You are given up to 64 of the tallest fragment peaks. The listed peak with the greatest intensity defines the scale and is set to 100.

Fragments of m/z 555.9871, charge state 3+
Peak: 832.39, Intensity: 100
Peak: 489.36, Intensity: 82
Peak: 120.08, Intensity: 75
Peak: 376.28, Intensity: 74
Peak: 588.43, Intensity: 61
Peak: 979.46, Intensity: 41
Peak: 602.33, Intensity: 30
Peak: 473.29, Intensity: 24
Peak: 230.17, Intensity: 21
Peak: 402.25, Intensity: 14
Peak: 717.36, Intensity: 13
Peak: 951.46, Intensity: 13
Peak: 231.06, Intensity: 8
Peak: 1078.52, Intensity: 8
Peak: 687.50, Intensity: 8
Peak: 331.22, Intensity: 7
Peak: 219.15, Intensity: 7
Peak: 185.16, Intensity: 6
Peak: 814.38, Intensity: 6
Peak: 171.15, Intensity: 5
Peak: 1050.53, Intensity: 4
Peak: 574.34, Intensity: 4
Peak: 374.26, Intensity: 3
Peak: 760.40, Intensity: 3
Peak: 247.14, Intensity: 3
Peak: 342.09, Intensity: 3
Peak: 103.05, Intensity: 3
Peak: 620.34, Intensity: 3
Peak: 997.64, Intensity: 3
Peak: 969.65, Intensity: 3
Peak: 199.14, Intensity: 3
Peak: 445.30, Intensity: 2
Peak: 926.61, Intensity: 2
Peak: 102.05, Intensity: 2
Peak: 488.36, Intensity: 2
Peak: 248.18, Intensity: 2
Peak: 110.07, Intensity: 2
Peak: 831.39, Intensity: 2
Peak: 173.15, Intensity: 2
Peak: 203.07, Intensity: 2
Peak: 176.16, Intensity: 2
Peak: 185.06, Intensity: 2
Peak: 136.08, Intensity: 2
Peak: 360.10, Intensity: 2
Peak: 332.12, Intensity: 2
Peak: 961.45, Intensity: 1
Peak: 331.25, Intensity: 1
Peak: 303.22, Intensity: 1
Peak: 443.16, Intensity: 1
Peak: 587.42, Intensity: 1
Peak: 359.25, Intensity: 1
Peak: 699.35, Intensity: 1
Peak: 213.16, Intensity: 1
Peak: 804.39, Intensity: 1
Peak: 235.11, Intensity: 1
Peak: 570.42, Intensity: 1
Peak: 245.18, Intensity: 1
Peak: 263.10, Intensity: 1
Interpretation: [+229.1629]-TAAEN[+0.9840]DFVVLK[+229.1629]
Confidence: firm, 99%
Modified residues: a TMT 6/10/11-plex tag on the N-terminus, deamidation on N5 and a TMT 6/10/11-plex tag on K11; Intensity explained: 95%; Bonds covered: 10 of 10; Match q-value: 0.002; Source protein: Keratin, type II cytoskeletal 4 (KRT4, P19013); Taxon: Homo sapiens
Interpreted peaks:
Peak: 832.39, Intensity: 100 b6
Peak: 489.36, Intensity: 82 y2
Peak: 120.08, Intensity: 75 F immonium
Peak: 376.28, Intensity: 74 y1
Peak: 588.43, Intensity: 61 y3
Peak: 979.46, Intensity: 41 b7
Peak: 602.33, Intensity: 30 b4
Peak: 473.29, Intensity: 24 b3
Peak: 230.17, Intensity: 21 whole tag
Peak: 402.25, Intensity: 14 b2
Peak: 717.36, Intensity: 13 b5
Peak: 951.46, Intensity: 13 a7
Peak: 231.06, Intensity: 8 internal-N[+0.9840]D
Peak: 1078.52, Intensity: 8 b8
Peak: 687.50, Intensity: 8 y4
Peak: 331.22, Intensity: 7 b1
Peak: 219.15, Intensity: 7 internal-FV-CO
Peak: 185.16, Intensity: 6 internal-VL-CO
Peak: 814.38, Intensity: 6 b6-H2O
Peak: 171.15, Intensity: 5 internal-VV-CO
Peak: 1050.53, Intensity: 4 a8
Peak: 574.34, Intensity: 4 a4
Peak: 374.26, Intensity: 3 a2
Peak: 760.40, Intensity: 3 ?
Peak: 247.14, Intensity: 3 internal-FV
Peak: 342.09, Intensity: 3 internal-EN[+0.9840]D-H2O
Peak: 103.05, Intensity: 3 ?
Peak: 620.34, Intensity: 3 ?
Peak: 997.64, Intensity: 3 ?
Peak: 969.65, Intensity: 3 ?
Peak: 199.14, Intensity: 3 internal-VV
Peak: 445.30, Intensity: 2 a3
Peak: 926.61, Intensity: 2 ?
Peak: 102.05, Intensity: 2 E immonium
Peak: 488.36, Intensity: 2 ?
Peak: 248.18, Intensity: 2 ?
Peak: 110.07, Intensity: 2 ?
Peak: 831.39, Intensity: 2 ?
Peak: 173.15, Intensity: 2 ?
Peak: 203.07, Intensity: 2 internal-N[+0.9840]D-CO
Peak: 176.16, Intensity: 2 ?
Peak: 185.06, Intensity: 2 ?
Peak: 136.08, Intensity: 2 ?
Peak: 360.10, Intensity: 2 internal-EN[+0.9840]D
Peak: 332.12, Intensity: 2 ?
Peak: 961.45, Intensity: 1 b7-H2O
Peak: 331.25, Intensity: 1 ?
Peak: 303.22, Intensity: 1 a1
Peak: 443.16, Intensity: 1 ?
Peak: 587.42, Intensity: 1 ?
Peak: 359.25, Intensity: 1 y1-NH3
Peak: 699.35, Intensity: 1 b5-H2O
Peak: 213.16, Intensity: 1 internal-VL
Peak: 804.39, Intensity: 1 a6
Peak: 235.11, Intensity: 1 internal-DF-CO
Peak: 570.42, Intensity: 1 y3-H2O
Peak: 245.18, Intensity: 1 y2++
Peak: 263.10, Intensity: 1 internal-DF

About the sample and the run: Sample: Homo sapiens. Experimental condition: material: esophageal biopsy; multiplexed: Barrett's esophagus, paired adjacent normal and non-Barrett's control biopsies. Peptides were produced with trypsin as the protease. Instrument used: Q Exactive HF-X. These are deconvoluted peaks, so an ion of higher charge, the precursor included, can appear at its 1+ m/z.